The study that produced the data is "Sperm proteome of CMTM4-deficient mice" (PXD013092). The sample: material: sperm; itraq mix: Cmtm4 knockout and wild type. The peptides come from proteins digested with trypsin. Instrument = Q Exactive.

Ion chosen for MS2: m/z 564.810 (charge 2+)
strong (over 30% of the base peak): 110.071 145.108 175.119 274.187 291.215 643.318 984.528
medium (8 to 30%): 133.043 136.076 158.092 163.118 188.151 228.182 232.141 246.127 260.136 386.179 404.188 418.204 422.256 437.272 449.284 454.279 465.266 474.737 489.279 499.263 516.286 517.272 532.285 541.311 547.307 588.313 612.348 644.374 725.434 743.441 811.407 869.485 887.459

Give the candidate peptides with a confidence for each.
(+144.10)-DGSLASYK(+144.10) - almost certain, 99%

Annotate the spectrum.
291.215 -> y1, 274.187 -> y1-NH3, 145.108 -> intact tag, 541.311 -> y3, 612.348 -> y4, 454.279 -> y2, 136.076 -> imm Y, 404.188 -> b3, 260.136 -> b1, 869.485 -> y7, 386.179 -> b3-H2O, 517.272 -> b4, 588.313 -> b5, 489.279 -> a4, 232.141 -> a1, 499.263 -> b4-H2O, 725.434 -> y5

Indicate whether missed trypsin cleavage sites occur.
No.

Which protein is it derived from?
Dynein axonemal heavy chain 2 (Dnah2, P0C6F1), residues 4118 to 4125.

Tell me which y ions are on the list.
y1, y2, y3, y4, y5 and y7.